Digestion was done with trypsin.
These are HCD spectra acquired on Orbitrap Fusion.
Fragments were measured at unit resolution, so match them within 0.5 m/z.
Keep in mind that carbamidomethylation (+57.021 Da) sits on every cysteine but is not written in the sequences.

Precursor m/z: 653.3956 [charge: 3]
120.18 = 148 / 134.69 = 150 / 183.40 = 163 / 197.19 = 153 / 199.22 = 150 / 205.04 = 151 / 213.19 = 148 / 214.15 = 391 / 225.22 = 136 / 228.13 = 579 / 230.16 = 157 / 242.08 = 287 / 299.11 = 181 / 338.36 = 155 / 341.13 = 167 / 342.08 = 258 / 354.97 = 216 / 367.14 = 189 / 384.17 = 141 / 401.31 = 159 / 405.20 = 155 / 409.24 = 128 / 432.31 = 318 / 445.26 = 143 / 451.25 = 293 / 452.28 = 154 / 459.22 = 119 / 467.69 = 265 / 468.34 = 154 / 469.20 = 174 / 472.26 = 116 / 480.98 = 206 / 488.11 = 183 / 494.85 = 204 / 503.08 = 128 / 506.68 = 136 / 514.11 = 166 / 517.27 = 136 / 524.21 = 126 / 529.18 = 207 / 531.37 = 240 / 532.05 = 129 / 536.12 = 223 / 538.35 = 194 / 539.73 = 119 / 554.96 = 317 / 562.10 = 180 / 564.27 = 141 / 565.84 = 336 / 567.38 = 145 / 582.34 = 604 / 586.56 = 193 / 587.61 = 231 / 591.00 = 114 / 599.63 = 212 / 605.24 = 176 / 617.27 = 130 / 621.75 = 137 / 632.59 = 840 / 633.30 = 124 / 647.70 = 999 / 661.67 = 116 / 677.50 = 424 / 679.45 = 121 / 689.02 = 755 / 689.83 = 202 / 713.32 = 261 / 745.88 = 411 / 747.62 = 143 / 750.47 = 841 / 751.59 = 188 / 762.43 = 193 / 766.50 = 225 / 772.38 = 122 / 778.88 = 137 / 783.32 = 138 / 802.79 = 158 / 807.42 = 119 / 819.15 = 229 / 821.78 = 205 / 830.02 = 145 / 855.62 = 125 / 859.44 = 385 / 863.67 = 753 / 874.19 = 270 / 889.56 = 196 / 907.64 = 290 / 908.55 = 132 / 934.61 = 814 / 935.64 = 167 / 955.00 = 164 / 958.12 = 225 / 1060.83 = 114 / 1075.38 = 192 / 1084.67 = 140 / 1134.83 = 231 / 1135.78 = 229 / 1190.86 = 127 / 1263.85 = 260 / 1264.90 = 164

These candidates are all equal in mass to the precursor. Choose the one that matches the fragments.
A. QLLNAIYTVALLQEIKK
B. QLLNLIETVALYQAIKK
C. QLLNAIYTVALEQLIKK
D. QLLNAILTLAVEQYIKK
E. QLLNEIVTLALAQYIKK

Answer: B (QLLNLIETVALYQAIKK). Ion types: b and y; matched: 8 for A, 21 for B, 7 for C, 10 for D and 13 for E.

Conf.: 99%
Labelled peaks: 214.15 a2; 242.08 b2; 432.31 y7^2; 459.22 y4; 469.20 b4; 517.27 y9^2; 582.34 b5; 587.61 y5; 632.59 y11^2; 647.70 prec-18^3; 677.50 b12-18^2 or b6-18; 689.02 y12^2; 745.88 y13^2; 750.47 y6; 751.59 y6 13C; 802.79 y14^2; 859.44 y15^2; 863.67 y7; 934.61 y8; 935.64 y8 13C; 1134.83 y10; 1263.85 y11; 1264.90 y11 13C